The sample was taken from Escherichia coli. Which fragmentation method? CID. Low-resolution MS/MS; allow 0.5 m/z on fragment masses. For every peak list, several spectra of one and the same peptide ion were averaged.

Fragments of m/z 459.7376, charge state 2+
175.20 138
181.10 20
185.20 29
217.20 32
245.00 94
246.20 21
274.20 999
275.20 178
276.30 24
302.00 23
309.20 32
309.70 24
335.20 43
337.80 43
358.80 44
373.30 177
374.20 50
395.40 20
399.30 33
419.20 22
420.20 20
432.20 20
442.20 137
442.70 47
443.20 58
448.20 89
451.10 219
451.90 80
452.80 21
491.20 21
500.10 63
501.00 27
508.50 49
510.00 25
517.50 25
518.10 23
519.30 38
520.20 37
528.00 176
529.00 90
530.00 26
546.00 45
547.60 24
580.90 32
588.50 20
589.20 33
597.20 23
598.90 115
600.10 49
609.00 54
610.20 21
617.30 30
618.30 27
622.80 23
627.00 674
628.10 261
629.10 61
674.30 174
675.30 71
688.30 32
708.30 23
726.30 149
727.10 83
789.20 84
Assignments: 175.20 [y1] | 274.20 [y2] | 373.30 [y3] | 674.30 [y6] | 789.20 [y7] | 245.00 [b2] | 302.00 [b3] | 726.30 [b7-H2O] | 217.20 [a2] | 374.20 [y3 iso1] | 675.30 [y6 iso1]
Best hit: EDGPFVVR
Certainty: 0.99
Not ruled out: none found
Modifications: none
Elemental formula: C41H63N11O13
Intensity explained: 37%
Bond coverage: 6 of 7
Protein's organism: Escherichia coli